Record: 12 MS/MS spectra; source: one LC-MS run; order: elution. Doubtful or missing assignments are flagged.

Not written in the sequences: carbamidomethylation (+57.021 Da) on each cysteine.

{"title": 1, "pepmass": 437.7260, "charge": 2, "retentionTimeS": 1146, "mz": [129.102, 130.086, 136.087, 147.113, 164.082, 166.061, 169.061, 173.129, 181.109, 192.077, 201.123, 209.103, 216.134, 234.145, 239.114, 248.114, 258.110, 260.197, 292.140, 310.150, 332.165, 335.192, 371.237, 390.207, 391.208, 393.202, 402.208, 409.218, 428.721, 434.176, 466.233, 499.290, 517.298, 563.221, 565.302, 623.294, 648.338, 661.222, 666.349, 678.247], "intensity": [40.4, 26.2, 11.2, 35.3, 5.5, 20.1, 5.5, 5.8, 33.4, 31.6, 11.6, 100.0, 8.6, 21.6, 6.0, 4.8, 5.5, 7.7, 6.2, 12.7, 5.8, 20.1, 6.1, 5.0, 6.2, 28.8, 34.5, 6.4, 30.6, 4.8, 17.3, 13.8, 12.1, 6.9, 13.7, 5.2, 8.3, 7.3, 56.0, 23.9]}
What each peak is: y1 +K (147.113), y2 +S (234.145), y3 +T (335.192), y4 +M (466.233), y5 +V (565.302), y6 +T (666.349), y7 2+ +H (402.208), b2 +AH (209.103), b3 +T (310.150), b4 +V (409.218), y1-H2O (129.102), y1-NH3 (130.086), y2-H2O (216.134), y6-H2O (648.338), y7-H2O 2+ (393.202), b3-H2O (292.140), b4-H2O (391.208), b6-H2O (623.294), a2 (181.109), parent-H2O 2+ (428.721), TV-CO internal (173.129), TV internal (201.123), HT internal (239.114), TVM internal (332.165)
Peptide call: AHTVMTSK
ID confidence: 99%

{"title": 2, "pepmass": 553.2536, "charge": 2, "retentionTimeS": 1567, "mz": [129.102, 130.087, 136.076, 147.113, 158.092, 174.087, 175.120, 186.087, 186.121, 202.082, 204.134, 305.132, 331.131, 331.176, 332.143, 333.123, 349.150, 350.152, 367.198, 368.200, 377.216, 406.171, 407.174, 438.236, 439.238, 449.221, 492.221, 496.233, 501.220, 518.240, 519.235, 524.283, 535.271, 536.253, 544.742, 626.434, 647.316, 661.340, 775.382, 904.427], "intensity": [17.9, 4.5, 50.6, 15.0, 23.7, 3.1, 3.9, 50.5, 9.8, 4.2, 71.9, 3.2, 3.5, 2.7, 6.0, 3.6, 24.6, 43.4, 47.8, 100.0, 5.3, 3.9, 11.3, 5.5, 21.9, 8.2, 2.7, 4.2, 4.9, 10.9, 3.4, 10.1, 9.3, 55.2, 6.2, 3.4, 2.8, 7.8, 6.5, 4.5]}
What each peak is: y1 +R (175.120), y3 +TT (377.216), y4 +F (524.283), y5 +H (661.340), y5 2+ (331.176), y6 +N (775.382), y7 +E (904.427), y8 2+ +S (496.233), b2 +NS (202.082), b3 +E (331.131), y1-NH3 (158.092), a2 (174.087), parent-NH3 2+ (544.742)
Peptide call: NSENHFTTR
ID confidence: 90%

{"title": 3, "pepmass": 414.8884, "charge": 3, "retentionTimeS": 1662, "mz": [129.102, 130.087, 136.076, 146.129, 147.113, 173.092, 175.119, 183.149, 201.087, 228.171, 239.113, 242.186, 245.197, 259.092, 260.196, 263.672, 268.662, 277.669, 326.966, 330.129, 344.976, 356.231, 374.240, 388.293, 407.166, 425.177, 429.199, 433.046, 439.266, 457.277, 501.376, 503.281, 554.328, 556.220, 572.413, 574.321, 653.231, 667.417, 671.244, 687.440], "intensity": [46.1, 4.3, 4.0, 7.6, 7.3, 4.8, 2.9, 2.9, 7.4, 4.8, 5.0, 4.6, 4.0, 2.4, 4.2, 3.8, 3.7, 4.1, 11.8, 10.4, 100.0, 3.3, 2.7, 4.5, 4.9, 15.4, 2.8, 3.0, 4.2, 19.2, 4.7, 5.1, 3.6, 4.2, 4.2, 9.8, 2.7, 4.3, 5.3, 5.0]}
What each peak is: y1 +K (147.113), y3 +K(+14.02)V (388.293), y4 +L (501.376), y5 +A (572.413), y6 +D (687.440), b2 +HT (239.113), b4 +AD (425.177), b5 +M (556.220), b6 +D (671.244), y1-H2O (129.102), y1-NH3 (130.087), y2-H2O (228.171), b4-H2O (407.166), b6-H2O (653.231)
Peptide call: HTADMDALK(+14.02)VK
ID confidence: 65%
Lower-ranked matches: something else (prob. 35%)

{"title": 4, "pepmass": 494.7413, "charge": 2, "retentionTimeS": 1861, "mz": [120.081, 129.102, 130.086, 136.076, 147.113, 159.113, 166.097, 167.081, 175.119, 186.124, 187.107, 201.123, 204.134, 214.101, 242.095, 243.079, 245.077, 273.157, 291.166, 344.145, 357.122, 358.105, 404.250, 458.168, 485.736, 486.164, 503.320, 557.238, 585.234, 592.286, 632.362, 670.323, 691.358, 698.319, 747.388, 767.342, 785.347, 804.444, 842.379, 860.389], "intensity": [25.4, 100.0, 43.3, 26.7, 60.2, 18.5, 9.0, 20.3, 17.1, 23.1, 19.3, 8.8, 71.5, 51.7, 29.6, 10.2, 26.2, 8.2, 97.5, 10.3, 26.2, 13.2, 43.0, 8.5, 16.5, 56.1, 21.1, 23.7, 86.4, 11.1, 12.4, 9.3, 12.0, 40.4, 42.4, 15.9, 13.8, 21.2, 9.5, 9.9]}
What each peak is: y1 +K (147.113), y2 +G (204.134), y3 +S (291.166), y4 +L (404.250), y5 +V (503.320), y6 +E (632.362), b3 +QMD(-18.01) (357.122), b4 +E (486.164), b5 +V (585.234), b6 +L (698.319), b7 +S (785.347), y1-H2O (129.102), y1-NH3 (130.086), y2-H2O (186.124), y2-NH3 (187.107), y3-H2O (273.157), b2-H2O (242.095), b2-NH3 (243.079), b7-H2O (767.342), a4 (458.168), a5 (557.238), a6 (670.323), parent-H2O 2+ (485.736), LS internal (201.123), MD(-18.01)E internal (358.105)
Peptide call: QMD(-18.01)EVLSGK
ID confidence: 40%
Lower-ranked matches: QMDE(-18.01)VLSGK (prob. 5%); something else (prob. 55%)
The fragments leave the site open.

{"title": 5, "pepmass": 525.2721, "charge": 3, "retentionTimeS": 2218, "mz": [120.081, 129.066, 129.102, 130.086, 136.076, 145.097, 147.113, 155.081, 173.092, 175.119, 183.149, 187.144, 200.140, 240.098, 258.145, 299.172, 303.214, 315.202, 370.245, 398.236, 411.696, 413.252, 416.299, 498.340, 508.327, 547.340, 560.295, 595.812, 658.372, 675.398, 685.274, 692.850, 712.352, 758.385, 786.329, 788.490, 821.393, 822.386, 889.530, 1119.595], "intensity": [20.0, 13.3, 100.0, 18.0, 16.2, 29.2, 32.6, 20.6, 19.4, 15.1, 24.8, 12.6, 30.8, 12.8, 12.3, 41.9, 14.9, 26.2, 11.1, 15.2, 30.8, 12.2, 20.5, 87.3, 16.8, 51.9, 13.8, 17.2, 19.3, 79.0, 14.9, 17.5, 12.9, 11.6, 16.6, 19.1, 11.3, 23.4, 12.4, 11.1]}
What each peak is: y1 +K (147.113), y2 +R (303.214), y3 +I (416.299), y4 +M (547.340), y5 +Q (675.398), y6 +L (788.490), y7 +T (889.530), y9 2+ +DD (560.295), y10 2+ +A (595.812), b2 +AT (173.092), b7 (685.274), b8 +T (786.329), y1-H2O (129.102), y1-NH3 (130.086), y3-NH3 2+ (200.140), y5-NH3 (658.372), y12-NH3 2+ (692.850), b2-H2O (155.081), a2 (145.097)
Peptide call: ATQT(-18.01)ADDTLQMIRK
ID confidence: 75%
Lower-ranked matches: AT(-18.01)QTADDTLQMIRK (prob. 10%)
The fragments leave the site open.

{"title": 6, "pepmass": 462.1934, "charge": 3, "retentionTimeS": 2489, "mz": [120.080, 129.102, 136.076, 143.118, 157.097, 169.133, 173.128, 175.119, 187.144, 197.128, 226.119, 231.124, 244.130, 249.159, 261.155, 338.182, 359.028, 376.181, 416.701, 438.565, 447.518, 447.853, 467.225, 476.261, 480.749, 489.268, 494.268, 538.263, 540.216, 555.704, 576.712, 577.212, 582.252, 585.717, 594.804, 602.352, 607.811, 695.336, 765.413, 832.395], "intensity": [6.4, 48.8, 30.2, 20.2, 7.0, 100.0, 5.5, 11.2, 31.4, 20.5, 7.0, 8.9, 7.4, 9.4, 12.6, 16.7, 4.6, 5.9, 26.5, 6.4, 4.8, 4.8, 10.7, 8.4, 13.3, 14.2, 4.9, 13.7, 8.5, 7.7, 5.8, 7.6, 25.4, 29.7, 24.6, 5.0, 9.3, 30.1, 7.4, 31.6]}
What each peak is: no ion series assigned
Peptide call: none found

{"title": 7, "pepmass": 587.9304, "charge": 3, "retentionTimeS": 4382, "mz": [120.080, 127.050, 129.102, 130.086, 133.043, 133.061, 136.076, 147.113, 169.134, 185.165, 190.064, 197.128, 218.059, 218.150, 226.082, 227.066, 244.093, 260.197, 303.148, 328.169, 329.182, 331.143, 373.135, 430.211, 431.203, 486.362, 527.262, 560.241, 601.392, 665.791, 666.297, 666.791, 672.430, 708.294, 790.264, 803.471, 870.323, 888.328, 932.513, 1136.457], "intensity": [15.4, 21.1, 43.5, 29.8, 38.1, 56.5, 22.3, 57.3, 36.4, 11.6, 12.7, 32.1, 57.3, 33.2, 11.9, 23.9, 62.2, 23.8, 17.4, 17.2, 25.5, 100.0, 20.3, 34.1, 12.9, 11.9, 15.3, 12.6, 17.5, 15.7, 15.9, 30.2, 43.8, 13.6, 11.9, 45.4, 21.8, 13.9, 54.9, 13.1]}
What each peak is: y1 +K (147.113), y2 +A (218.150), y9 (1136.457), y11 2+ +PV (666.791), b2 +CG (218.059), b3 +L (331.143), b4 +V (430.211), b5 +P (527.262), y1-H2O (129.102), y1-NH3 (130.086), y3-H2O (329.182), y7-H2O (888.328), a1 (133.043), a2 (190.064), a3 (303.148), VP-CO internal (169.134), VP internal (197.128), PVM internal (328.169), Y immonium (136.076)
Peptide call: CGLVPVMVEQYDEAK plus an aluminium ion in place of three protons (+23.958 Da), site not determined
ID confidence: 90%

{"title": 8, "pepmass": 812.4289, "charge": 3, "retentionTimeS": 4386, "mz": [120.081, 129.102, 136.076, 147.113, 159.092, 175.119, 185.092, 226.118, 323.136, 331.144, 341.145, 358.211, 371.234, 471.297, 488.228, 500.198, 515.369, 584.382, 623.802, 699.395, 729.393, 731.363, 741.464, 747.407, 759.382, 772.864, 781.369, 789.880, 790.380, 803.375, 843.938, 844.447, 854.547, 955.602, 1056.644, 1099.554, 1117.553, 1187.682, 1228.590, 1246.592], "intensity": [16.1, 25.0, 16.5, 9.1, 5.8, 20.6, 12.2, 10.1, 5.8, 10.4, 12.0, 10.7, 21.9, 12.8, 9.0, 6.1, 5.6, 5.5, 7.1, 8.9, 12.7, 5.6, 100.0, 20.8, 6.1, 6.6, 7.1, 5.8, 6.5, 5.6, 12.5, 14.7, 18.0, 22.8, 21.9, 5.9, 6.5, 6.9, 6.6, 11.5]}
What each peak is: y1 +R (175.119), y4 +VLK (515.369), y6 +PE (741.464), y6 2+ (371.234), y7 +L (854.547), y8 +T (955.602), y9 +T (1056.644), y10 +M (1187.682), y15 2+ (843.938), b6 (747.407), b7 +P (844.447), b10 +GSE (1117.553), b11 +E (1246.592), b11 2+ (623.802), b14 2+ +MTT (790.380), b3-H2O (341.145), b6-H2O (729.393), b10-H2O (1099.554), b11-H2O (1228.590), b14-H2O 2+ (781.369), PGSEE internal (500.198), F immonium (120.081)
Peptide call: ETQFKLPGSEEMTTLPEVLKR isolated at M+2
ID confidence: 99%

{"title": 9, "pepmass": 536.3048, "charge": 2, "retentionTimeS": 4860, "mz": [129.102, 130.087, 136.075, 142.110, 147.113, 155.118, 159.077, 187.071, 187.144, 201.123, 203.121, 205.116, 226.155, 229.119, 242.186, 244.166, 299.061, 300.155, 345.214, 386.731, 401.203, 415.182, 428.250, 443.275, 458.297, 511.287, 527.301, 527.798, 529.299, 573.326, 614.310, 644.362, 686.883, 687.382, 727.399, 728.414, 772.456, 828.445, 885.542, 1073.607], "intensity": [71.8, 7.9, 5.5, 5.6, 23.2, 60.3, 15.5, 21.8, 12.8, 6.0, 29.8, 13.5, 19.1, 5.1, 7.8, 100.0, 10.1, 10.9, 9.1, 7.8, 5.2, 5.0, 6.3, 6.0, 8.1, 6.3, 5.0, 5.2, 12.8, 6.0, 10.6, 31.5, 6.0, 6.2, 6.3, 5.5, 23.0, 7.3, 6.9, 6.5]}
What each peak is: y1 +K (147.113), y2 +P (244.166), y3 +T (345.214), y4 +I (458.297), y5 +D (573.326), y6 +A (644.362), y7 +K (772.456), y7 2+ (386.731), y8 +L (885.542), y8 2+ (443.275), b2 +DA (187.071), b3 +L (300.155), b4 +K (428.250), b6 +AD (614.310), b7 +I (727.399), b8 +T (828.445), y1-H2O (129.102), y1-NH3 (130.087), y2-H2O (226.155), a2 (159.077), parent-H2O 2+ (527.301), parent-NH3 2+ (527.798), DI-CO internal (201.123), DI internal (229.119), LK internal (242.186), ADIT internal (401.203)
Peptide call: DALKADITPK
ID confidence: 99%

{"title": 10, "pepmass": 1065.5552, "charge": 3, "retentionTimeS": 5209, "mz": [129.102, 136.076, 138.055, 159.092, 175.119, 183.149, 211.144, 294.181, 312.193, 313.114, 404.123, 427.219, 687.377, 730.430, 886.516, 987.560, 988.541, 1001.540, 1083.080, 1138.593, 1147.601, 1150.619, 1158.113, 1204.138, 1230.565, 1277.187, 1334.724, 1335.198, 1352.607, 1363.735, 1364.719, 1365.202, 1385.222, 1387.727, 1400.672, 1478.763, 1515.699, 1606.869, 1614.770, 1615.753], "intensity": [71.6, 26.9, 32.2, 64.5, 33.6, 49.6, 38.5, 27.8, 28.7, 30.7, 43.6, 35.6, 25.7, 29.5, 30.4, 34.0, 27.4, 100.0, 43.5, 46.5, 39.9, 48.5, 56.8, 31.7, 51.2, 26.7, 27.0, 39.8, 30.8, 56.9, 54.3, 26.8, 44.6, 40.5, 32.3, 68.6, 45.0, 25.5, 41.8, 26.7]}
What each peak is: y1 +R (175.119), y6 (730.430), y8 +GV (886.516), y9 +T (987.560), y10 +Y (1150.619), y12 +NV (1363.735), y13 +N(+0.98) (1478.763), y14 +K (1606.869), y18 2+ (1001.540), y19 2+ +Y (1083.080), y22 2+ +FIQ (1277.187), y24 2+ +TD (1385.222), y20-NH3 2+ (1138.593), TPL-H2O internal (294.181), TPL internal (312.193), PLTD internal (427.219), PLTDFI internal (687.377), Y immonium (136.076)
Peptide call: GGTPLTDFIQYPAVQKN(+0.98)NVYTGVSQIQVR
ID confidence: 60%
Lower-ranked matches: GGTPLTDFIQYPAVQKNN(+0.98)VYTGVSQIQVR (prob. 25%)
The fragments leave the site open.

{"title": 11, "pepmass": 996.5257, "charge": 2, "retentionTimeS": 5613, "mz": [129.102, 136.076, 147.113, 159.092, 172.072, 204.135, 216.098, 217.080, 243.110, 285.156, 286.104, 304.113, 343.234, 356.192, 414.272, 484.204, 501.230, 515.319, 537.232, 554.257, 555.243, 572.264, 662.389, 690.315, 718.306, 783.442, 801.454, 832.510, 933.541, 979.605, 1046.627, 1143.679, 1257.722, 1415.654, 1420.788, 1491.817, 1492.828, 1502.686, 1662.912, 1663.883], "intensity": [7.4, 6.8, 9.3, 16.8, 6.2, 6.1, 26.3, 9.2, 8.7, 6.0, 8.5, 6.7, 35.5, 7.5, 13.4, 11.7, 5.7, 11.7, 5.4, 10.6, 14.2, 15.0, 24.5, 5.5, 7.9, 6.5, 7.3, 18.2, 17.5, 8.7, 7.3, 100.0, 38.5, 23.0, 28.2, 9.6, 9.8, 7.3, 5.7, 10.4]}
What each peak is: y1 +K (147.113), y3 +PV (343.234), y4 +A (414.272), y5 +T (515.319), y6 +F (662.389), y9 +TGI (933.541), y10 +L (1046.627), y11 +P (1143.679), y12 +N (1257.722), y13 +Y (1420.788), y14 +A (1491.817), b2 +TN(+0.98) (217.080), b5 +IGN (501.230), b6 +A (572.264), y1-H2O (129.102), b5-NH3 (484.204), b6-H2O (554.257), b6-NH3 (555.243), b7-NH3 (718.306), GN internal (172.072), GNA internal (243.110), IGN internal (285.156), IGNA internal (356.192), Y immonium (136.076), y14 iso1 (1492.828)
Peptide call: TN(+0.98)IGNAYNPLTGIFTAPVK
ID confidence: 50%
Lower-ranked matches: TNIGN(+0.98)AYNPLTGIFTAPVK (prob. 35%); something else (prob. 15%)
The fragments leave the site open.

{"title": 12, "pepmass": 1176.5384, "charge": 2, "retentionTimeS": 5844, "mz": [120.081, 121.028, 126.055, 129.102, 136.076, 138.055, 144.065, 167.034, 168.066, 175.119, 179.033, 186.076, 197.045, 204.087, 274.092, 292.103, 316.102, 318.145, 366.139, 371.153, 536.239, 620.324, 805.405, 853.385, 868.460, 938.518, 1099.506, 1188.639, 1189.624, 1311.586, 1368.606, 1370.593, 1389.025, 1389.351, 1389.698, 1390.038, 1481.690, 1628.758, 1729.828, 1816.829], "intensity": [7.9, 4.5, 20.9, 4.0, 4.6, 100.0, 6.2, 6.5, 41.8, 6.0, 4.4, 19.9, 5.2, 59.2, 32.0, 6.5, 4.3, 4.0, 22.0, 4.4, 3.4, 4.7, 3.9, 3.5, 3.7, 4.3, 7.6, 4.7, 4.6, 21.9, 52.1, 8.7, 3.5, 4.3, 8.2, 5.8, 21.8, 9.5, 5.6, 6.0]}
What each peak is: y1 +R (175.119), y5 (620.324), y7 +NA (805.405), y9 +YM (1099.506), y11 +PD (1311.586), y12 +G (1368.606), y13 +L (1481.690), y14 +F (1628.758), y16 +ST (1816.829), b5 (536.239), b4-H2O (371.153), F immonium (120.081), Y immonium (136.076)
Peptide call: AETSFSTFLGPDYMNAMNSLR
ID confidence: 99%

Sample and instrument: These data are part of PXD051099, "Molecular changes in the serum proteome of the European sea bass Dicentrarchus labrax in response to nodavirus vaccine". Biological source: Dicentrarchus labrax. Serum proteins run briefly into SDS-PAGE, excised as a single band, trypsin digested; peptides separated by reverse-phase nanoLC (Vanquish Neo) and analysed label-free on an Orbitrap Exploris 480. Conditions of this sample: material: blood serum. Digested with trypsin. Acquisition instrument: Orbitrap Exploris 480.